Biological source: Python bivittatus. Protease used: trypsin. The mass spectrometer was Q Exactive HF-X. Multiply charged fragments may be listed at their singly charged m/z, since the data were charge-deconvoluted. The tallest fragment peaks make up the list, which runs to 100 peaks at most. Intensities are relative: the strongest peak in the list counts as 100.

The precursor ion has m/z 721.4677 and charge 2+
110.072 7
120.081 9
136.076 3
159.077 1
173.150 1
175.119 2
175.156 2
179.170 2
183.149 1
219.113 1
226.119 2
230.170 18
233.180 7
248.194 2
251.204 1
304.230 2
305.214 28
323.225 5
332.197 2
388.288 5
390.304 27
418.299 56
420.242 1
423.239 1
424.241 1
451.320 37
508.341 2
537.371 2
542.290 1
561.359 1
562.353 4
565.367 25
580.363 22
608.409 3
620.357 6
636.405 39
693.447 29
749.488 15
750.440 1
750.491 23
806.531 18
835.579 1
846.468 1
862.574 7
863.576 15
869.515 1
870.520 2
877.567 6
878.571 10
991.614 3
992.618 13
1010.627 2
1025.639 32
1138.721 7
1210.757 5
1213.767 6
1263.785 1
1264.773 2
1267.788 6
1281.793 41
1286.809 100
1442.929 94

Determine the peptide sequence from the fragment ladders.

Precursor (2+) at m/z 721.4677: neutral mass 1440.921 Da.

y series, read from the C-terminus, beginning at water plus a proton (19.018):
y1 451.320: +432.302 = K(+304.21)
y2 580.363: +129.043 = E
y3 693.447: +113.084 = L/I
y4 806.531: +113.084 = L/I
y5 877.567: +71.036 = A
Beyond the last y ion, up to the whole peptide (MH+): 564.36 = a mass that would fit F + L/I, after taking off the terminal +304.21

The b ladder begins at 1.007 (a proton) and is read from the N-terminus:
b1 418.299: +417.292 = L/I with the terminal +304.21
b2 565.367: +147.068 = F
b3 636.405: +71.038 = A
b4 749.488: +113.083 = L/I
b5 862.574: +113.086 = L/I
b6 991.614: +129.040 = E
Beyond the last b ion, up to the whole peptide (MH+, less water): 432.30 = K(+304.21)

The peptide matched here is [TMTpro]-IFALLEK[TMTpro]; its mass is calculated as 1440.920 Da. Note that the steps do not separate L from I.

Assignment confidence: very strong, 99%
Fragment assignments: b1 (418.299), b3 (636.405), y1 (451.320), y3 (693.447), intact tag (305.214), a1 (390.304), b2 (565.367), y2 (580.363), y4 (806.531), b4 (749.488), imm. F (120.081), b5 (862.574), y5 (877.567), y2-18 (562.353), a3 (608.409), b6 (991.614), internal-FAL (332.197), a2 (537.371)